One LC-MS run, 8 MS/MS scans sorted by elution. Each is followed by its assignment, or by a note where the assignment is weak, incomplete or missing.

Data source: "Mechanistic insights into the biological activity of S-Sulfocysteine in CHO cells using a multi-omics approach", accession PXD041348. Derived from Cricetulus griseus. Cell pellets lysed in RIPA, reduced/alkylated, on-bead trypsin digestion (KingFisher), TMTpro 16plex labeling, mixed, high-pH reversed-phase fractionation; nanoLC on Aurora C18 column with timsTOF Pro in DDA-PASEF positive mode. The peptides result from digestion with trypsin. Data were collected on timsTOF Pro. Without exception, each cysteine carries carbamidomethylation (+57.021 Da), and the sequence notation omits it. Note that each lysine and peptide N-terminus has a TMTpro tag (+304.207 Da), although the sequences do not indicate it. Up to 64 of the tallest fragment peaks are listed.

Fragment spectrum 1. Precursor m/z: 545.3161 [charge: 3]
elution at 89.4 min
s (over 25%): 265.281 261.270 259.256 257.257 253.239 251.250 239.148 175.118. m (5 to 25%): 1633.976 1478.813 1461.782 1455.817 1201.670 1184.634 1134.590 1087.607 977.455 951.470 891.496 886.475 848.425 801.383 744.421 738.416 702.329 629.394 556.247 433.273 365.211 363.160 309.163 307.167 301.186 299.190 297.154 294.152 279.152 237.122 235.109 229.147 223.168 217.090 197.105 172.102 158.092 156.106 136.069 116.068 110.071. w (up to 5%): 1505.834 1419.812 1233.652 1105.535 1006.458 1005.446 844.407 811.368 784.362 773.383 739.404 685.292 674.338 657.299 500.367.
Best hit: QPGRFDEVLIR
Confidence: 0.99
Close rivals: -
Modifications: only the fixed ones; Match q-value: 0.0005; Neutral mass: 1632.926 Da
Explained peaks: {"y(1)-NH3": 158.09, "y(1)": 175.12, "b(1)": 433.27, "y(5)": 629.39, "y(6)": 744.42, "y(7)": 891.50, "y(9)-NH3": 1087.61, "b(7)": 1134.59, "y(10)-NH3": 1184.63, "y(10)": 1201.67, "b(8)": 1233.65}

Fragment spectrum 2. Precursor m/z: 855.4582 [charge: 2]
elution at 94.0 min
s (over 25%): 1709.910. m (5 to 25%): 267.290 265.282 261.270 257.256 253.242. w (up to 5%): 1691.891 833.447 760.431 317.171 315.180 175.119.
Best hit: TWTAADTAAQITR
Confidence: 0.60
Close rivals: -
Neutral mass: 1708.902 Da
Explained peaks: {"y(1)": 175.12, "y(7)": 760.43, "precursor": 1709.91}

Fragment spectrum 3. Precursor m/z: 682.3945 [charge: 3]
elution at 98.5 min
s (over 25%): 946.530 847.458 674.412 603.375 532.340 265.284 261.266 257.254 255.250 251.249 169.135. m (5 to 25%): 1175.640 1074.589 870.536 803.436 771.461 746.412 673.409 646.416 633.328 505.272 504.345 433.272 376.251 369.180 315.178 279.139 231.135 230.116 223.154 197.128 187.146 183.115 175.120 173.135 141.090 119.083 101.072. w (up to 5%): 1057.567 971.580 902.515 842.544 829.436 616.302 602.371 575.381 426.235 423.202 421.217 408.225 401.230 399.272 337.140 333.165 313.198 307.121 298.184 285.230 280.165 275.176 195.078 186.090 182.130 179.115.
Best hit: AGVAAPVTQVTLQTTQR
Confidence: 0.99
Close rivals: -
Modifications: only the fixed ones; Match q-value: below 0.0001; Neutral mass: 2044.162 Da
Explained peaks: {"imm. Q": 101.07, "internal-PV-CO": 169.14, "y(1)": 175.12, "internal-PV": 197.13, "b(1)": 376.25, "internal-PVTQ": 426.24, "b(2)": 433.27, "a(3)": 504.35, "y(4)": 505.27, "b(3)": 532.34, "a(4)": 575.38, "b(4)": 603.38, "y(5)-NH3": 616.30, "y(5)": 633.33, "a(5)": 646.42, "b(5)": 674.41, "y(6)": 746.41, "b(6)": 771.46, "a(7)": 842.54, "y(7)": 847.46, "b(7)": 870.54, "y(8)": 946.53, "b(8)": 971.58, "y(9)-NH3": 1057.57, "y(9)": 1074.59, "y(10)": 1175.64}

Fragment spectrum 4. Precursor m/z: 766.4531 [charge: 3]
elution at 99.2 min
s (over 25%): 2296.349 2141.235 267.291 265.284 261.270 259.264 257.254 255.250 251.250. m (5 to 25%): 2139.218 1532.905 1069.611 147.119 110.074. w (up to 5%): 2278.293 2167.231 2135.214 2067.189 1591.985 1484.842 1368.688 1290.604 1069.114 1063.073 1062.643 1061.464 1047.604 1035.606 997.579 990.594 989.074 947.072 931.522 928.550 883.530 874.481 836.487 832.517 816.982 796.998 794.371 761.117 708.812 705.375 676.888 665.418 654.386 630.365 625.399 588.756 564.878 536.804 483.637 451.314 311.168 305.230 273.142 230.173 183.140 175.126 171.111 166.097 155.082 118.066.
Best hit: VEGDLKGPEVDVK
Confidence: 0.90
Close rivals: -
Modifications: only the fixed ones; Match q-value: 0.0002; Neutral mass: 2296.337 Da
Explained peaks: {"y(1)": 451.31, "b(7)²⁺": 654.39, "y(3)": 665.42, "b(4)": 705.38, "y(9)²⁺": 797.00, "b(10)²⁺": 816.98, "b(11)²⁺": 874.48, "y(6)": 990.59, "y(7)": 1047.60}

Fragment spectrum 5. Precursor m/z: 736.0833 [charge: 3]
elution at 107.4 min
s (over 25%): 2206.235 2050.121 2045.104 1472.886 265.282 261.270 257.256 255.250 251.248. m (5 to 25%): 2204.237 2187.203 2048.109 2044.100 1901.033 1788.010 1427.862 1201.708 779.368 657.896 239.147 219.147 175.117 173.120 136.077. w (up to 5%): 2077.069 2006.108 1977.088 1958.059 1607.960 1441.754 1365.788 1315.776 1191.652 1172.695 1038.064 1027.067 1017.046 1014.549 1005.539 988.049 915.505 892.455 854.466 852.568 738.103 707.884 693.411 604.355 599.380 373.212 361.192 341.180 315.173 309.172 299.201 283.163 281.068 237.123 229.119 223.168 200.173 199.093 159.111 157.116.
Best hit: DKYSVLLPTYNER
Confidence: 0.90
Close rivals: -
Modifications: only the fixed ones; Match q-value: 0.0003; Neutral mass: 2205.228 Da
Explained peaks: {"imm. Y": 136.08, "y(1)": 175.12, "b(6)²⁺": 657.90, "y(6)": 779.37, "y(7)": 892.46, "y(8)": 1005.54, "y(10)": 1191.65, "b(5)": 1201.71, "b(7)": 1427.86, "b(9)-H2O": 1607.96, "precursor": 2206.24}

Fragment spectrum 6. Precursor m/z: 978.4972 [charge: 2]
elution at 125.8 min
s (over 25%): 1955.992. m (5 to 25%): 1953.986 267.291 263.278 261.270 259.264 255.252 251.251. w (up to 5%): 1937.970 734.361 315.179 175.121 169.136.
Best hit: QEGDLGPVYGFQWR
Confidence: 0.60
Close rivals: -
Neutral mass: 1954.980 Da
Explained peaks: {"y(1)": 175.12, "b(4)": 734.36, "precursor": 1955.99}

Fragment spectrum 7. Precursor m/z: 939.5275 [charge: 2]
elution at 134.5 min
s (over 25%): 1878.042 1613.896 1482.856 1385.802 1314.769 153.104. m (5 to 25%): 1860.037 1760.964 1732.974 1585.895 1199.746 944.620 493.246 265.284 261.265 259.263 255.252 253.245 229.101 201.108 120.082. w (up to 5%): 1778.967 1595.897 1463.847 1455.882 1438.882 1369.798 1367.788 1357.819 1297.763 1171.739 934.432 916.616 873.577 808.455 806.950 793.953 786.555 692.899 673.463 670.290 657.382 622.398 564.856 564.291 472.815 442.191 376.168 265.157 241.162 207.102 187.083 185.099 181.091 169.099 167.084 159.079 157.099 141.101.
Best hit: RVIISAPSADAPMFV
Confidence: 0.75
Close rivals: RVILSAPSADAPMFV 0.25
Neutral mass: 1877.040 Da
Explained peaks (top candidate): {"imm. F": 120.08, "internal-PM": 229.10, "y(2)": 265.16, "internal-PMF": 376.17, "internal-PSADA": 442.19, "y(4)": 493.25, "y(5)": 564.29, "b(8)²⁺": 564.86, "b(3)": 673.46, "b(4)": 786.56, "b(5)": 873.58, "y(9)": 934.43, "b(6)": 944.62, "a(9)": 1171.74, "b(9)": 1199.75, "b(10)": 1314.77, "b(11)-H2O": 1367.79, "b(11)": 1385.80, "b(12)": 1482.86, "a(13)": 1585.90, "b(13)-H2O": 1595.90, "b(13)": 1613.90, "a(14)": 1732.97, "b(14)": 1760.96, "precursor": 1878.04}

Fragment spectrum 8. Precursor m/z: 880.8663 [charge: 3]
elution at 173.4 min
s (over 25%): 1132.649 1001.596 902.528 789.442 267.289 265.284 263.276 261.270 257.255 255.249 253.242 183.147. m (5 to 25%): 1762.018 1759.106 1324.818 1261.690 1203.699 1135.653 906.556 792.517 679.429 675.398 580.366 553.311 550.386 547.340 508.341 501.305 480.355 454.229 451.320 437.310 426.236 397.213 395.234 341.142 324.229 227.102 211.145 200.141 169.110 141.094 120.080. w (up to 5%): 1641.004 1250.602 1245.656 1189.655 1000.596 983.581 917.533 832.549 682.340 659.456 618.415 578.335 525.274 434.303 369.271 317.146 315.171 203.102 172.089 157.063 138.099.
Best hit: ELQNLVPLLLAPENLVEK
Confidence: 0.99
Close rivals: -
Modifications: only the fixed ones; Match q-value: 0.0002; Neutral mass: 2639.577 Da
Explained peaks: {"internal-PLL": 324.23, "internal-PLLL": 437.31, "y(1)": 451.32, "internal-PENL": 454.23, "b(2)": 547.34, "y(2)": 580.37, "b(3)": 675.40, "y(3)": 679.43, "internal-PENLVE": 682.34, "b(4)": 789.44, "y(4)": 792.52, "b(5)": 902.53, "y(5)": 906.56, "b(6)": 1001.60, "y(7)": 1132.65, "y(8)": 1203.70, "b(9)": 1324.82}